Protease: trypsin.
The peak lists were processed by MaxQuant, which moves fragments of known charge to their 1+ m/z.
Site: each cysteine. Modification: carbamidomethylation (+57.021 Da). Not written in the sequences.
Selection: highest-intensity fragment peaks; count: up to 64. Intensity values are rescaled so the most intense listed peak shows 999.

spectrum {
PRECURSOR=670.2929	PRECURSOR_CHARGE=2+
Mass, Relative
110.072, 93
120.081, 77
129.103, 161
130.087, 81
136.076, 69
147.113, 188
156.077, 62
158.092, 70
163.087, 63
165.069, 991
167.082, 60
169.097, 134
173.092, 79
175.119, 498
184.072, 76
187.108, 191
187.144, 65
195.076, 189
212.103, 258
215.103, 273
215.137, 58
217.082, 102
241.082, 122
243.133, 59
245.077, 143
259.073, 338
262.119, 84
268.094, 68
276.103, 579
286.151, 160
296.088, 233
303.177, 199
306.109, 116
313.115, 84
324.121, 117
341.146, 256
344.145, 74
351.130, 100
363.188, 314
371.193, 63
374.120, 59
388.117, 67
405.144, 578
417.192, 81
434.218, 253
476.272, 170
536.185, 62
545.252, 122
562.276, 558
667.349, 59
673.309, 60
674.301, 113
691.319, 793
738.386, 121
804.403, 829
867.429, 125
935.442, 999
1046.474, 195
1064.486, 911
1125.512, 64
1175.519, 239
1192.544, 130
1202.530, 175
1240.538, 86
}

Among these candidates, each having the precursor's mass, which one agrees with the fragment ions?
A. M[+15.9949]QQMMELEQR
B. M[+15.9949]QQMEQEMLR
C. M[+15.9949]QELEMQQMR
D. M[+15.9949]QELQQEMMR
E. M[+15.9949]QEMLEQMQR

E: M[+15.9949]QEMLEQMQR. Matched b and y fragment ions: 5 for A, 4 for B, 8 for C, 6 for D and 12 for E.

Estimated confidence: 99%
Assignments: {"175.12": "y1", "303.18": "y2", "434.22": "y3", "562.28": "y4", "691.32": "y5", "804.40": "y6", "935.44": "y7", "1064.49": "y8", "1192.54": "y9", "276.10": "b2", "405.14": "b3", "536.19": "b4", "158.09": "y1-NH3", "286.15": "y2-NH3", "417.19": "y3-NH3", "545.25": "y4-NH3", "673.31": "y5-H2O", "1046.47": "y8-H2O", "1175.52": "y9-NH3", "212.10": "b2-CH4SO", "259.07": "b2-NH3", "341.15": "b3-CH4SO", "388.12": "b3-NH3", "215.14": "LE-CO internal", "243.13": "LE internal", "371.19": "LEQ internal"}